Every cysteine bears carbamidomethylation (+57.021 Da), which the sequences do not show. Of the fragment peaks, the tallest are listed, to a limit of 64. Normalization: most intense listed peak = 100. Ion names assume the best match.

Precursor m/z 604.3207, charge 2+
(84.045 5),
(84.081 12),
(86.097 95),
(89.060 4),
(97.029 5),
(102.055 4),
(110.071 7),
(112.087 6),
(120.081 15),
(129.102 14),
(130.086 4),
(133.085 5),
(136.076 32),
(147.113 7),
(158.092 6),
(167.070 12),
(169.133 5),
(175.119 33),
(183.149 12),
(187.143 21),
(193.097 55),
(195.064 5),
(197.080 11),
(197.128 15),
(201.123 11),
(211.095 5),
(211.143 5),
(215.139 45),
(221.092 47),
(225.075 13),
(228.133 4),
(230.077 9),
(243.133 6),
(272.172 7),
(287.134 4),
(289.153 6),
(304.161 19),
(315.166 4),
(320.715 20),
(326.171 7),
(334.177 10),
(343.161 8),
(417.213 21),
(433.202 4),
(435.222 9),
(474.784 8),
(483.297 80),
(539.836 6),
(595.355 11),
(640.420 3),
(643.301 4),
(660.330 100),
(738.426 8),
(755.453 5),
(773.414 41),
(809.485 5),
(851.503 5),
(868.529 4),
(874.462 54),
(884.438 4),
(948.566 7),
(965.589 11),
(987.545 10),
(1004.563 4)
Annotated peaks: 175.119 y1; 304.161 y2; 433.202 y3; 660.330 y6; 773.414 y7; 874.462 y8; 987.545 y9; 221.092 b2; 334.177 b3; 435.222 b4; 158.092 y1-NH3; 287.134 y2-NH3; 643.301 y6-NH3; 417.213 b4-H2O; 193.097 a2; 187.143 internal LT-CO; 197.128 internal LT-H2O; 215.139 internal LT; 228.133 internal IGG; 243.133 internal IE; 84.045 Imm-E-H2O; 86.097 Imm-L/I; 102.055 Imm-E; 112.087 Imm-R-NH3; 136.076 Imm-Y
Proposed peptide: GYLTIGGIEER
Confidence in the match: 99%
Molecular formula: C53H86N14O18 | Calculated mass: 1206.6245 Da | Error: +2.0 ppm | Intensity explained: 64% | Cleavages seen: 7 of 10 | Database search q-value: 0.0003 | Taxon: Plasmodium falciparum

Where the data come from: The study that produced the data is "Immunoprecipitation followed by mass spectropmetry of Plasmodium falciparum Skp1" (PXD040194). Species sampled: Plasmodium falciparum 3D7. Peptides were produced with trypsin as the protease. Measured on Q Exactive HF (HCD).